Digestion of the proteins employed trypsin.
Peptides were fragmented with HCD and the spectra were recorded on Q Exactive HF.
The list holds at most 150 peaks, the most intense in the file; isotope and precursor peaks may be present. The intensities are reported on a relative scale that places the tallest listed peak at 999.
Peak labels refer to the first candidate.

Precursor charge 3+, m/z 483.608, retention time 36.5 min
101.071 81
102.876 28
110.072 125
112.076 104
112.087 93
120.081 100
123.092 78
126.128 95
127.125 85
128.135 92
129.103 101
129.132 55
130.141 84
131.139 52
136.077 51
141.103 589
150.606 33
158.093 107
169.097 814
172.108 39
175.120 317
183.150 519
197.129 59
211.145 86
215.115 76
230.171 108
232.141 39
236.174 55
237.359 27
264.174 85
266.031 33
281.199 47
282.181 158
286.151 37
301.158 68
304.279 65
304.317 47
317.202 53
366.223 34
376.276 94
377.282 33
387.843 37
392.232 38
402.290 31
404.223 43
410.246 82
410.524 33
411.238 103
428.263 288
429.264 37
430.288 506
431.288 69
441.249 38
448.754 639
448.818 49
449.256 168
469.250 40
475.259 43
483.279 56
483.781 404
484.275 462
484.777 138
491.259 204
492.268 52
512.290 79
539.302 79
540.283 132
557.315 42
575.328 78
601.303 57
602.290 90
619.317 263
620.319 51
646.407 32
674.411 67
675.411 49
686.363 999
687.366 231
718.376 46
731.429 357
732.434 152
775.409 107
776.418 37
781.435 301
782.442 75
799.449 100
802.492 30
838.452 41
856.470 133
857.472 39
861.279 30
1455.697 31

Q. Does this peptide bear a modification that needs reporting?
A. Yes, the peptide is modified: a TMT 6/10/11-plex tag on the N-terminus.

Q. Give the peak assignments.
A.
175.12  y1
404.22  y3
491.26  y4
619.32  y5
775.41  y7
317.20  b1
430.29  b2
674.41  b4
731.43  b5
158.09  y1-NH3
286.15  y2-NH3
601.30  y5-H2O
602.29  y5-NH3
301.16  y5-H2O++
402.29  a2
101.07  Imm-Q
112.09  Imm-R-NH3
120.08  Imm-F
230.17  cleaved tag
126.13  reporter
127.13  reporter
128.14  reporter
129.13  reporter
130.14  reporter
131.14  reporter
431.29  b2 iso1
620.32  y5 iso1
675.41  b4 iso1
732.43  b5 iso1
776.42  y7 iso1

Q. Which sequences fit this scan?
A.
#1 [TMT6plex]-SLPFGVQSTQR (confidence 0.99)

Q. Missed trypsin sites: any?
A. It has none.

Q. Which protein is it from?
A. Dipeptidyl peptidase 2 (Dpp7, Q9EPB1), residues 123 to 133.